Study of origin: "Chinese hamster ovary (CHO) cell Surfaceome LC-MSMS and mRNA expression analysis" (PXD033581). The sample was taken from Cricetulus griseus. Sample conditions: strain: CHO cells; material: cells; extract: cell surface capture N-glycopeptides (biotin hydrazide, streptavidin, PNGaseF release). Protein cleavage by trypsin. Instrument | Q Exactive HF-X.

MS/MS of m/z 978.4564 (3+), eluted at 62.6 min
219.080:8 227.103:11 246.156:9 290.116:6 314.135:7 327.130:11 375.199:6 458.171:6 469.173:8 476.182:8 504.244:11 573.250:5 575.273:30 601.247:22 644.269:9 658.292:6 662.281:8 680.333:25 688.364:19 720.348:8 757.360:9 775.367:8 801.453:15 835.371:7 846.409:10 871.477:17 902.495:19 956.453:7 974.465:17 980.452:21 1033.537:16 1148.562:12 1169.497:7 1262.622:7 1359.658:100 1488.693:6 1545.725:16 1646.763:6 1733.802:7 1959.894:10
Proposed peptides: {"M(+15.99)AAAN(+0.98)VSIAQPESTGEPNN(+0.98)MTLLAEEAR": "95%"}
Modifications: oxidation on M1, deamidation on N5 and deamidation on N19; Formula: C120H197N33O48S2; Monoisotopic mass: 2932.3430 Da; Cleavages seen: 21 of 27; Neutral mass: 2932.347 Da
Assigned peaks:
ion	m/z
b2	219.080
PE internal	227.103
y2	246.156
b3	290.116
PES internal	314.135
PNN(+0.98) internal	327.130
y3	375.199
b5-H2O	458.171
b5	476.182
y4	504.244
y5	575.273
PESTGE internal	601.247
b7-H2O	644.269
b7	662.281
y12++	680.333
y6	688.364
b8-H2O	757.360
b8	775.367
y7	801.453
b9	846.409
y8	902.495
b10-H2O	956.453
b10	974.465
y18++	980.452
y9	1033.537
y10	1148.562
y12	1359.658
y13	1488.693
y14	1545.725
y15	1646.763
y16	1733.802
y18	1959.894